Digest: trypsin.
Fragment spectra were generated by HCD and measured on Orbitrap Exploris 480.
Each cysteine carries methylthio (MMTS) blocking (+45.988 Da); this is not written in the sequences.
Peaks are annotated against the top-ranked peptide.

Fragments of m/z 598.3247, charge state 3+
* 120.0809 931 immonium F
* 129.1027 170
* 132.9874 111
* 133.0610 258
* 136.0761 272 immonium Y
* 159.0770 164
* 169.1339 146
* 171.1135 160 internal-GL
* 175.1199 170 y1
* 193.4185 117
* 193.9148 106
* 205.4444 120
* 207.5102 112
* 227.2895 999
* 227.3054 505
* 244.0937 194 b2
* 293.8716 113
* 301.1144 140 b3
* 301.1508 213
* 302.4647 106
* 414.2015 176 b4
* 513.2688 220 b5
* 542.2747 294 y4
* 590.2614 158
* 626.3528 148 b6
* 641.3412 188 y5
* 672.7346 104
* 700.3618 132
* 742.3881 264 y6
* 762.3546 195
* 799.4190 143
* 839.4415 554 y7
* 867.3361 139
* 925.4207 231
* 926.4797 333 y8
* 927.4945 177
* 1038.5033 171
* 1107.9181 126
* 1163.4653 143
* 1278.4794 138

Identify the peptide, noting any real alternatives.
DQGLVILQSPTVGYFR
Confidence in the match: 0.99
Could also be: none

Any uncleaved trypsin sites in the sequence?
None present.

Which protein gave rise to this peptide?
Is a member of the PF|00364 Biotin-requiring enzymes family (BLP1, Q8VZ68), residues 182 to 197; number of other genes with the same peptide: 1.

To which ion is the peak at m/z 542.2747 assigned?
m/z 542.2747 is assigned as y4, that is, the last 4 residues (GYFR), charge 1+.